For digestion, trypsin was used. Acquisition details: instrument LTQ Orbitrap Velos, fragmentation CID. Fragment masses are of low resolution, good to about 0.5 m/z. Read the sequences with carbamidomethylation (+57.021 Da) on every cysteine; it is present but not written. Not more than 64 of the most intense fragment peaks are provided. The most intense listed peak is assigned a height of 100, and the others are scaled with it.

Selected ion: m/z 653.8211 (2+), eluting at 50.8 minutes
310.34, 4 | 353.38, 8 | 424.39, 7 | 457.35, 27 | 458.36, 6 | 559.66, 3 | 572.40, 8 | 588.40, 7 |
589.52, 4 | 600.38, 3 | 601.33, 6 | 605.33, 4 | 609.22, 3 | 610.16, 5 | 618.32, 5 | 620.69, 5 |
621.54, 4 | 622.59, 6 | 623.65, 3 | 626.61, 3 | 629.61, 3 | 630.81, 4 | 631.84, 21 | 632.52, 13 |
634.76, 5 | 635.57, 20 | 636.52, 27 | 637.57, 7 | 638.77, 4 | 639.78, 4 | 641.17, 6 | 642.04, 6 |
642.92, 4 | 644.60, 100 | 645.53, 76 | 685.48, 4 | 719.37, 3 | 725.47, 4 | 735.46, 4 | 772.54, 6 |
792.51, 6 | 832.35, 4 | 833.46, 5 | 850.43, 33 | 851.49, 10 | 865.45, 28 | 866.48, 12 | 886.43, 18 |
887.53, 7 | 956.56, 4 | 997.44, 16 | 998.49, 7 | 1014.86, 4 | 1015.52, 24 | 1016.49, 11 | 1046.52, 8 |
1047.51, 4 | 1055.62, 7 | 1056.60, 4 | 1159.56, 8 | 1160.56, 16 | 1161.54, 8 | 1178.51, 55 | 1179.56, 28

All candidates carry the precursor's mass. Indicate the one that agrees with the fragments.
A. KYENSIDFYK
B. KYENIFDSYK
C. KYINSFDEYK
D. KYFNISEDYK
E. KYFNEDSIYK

The answer is A. In terms of matched b and y ions, the counts are 14 for A, 8 for B, 6 for C, 7 for D and 6 for E.

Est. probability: 0.99
Peak labels: y2 at 310.34 | y3 at 457.35 | y3 isotope at 458.36 | y4 at 572.40 | b5-NH3 at 605.33 | precursor-H2O^2 at 644.60 | y5 at 685.48 | b6 at 735.46 | y6 at 772.54 | b7-H2O at 832.35 | b7-NH3 at 833.46 | b7 at 850.43 | b7 isotope at 851.49 | y7 at 886.43 | y7 isotope at 887.53 | b8 at 997.44 | y8 at 1015.52 | y8 isotope at 1016.49 | b9 at 1160.56 | y9 at 1178.51 | y9 isotope at 1179.56